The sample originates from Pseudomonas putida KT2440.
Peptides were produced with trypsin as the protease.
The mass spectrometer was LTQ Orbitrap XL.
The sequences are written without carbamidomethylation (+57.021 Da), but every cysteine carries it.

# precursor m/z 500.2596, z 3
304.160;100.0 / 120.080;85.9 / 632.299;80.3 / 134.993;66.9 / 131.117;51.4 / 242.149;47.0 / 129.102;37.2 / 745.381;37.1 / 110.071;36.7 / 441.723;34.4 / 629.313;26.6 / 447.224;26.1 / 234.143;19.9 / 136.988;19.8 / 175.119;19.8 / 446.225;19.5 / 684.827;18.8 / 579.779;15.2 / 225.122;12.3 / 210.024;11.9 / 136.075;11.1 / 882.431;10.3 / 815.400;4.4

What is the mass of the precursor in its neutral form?
Neutral mass = 3 × (m/z − 1.00728) = 1497.757 Da.

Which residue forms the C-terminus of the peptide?
The residue is arginine (R).

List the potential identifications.
1) LQVFEHLGGVDER (0.99)

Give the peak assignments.
304.160 = y2, 120.080 = imm F, 632.299 = y6, 242.149 = b2, 745.381 = y7, 110.071 = imm H, 441.723 = y8++, 629.313 = y11++, 175.119 = y1, 684.827 = y12-NH3++, 579.779 = y10++, 225.122 = b2-NH3

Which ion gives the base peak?
The ion y2 gives the peak at m/z 304.160; it corresponds to the last 2 residues (ER), charge 1+.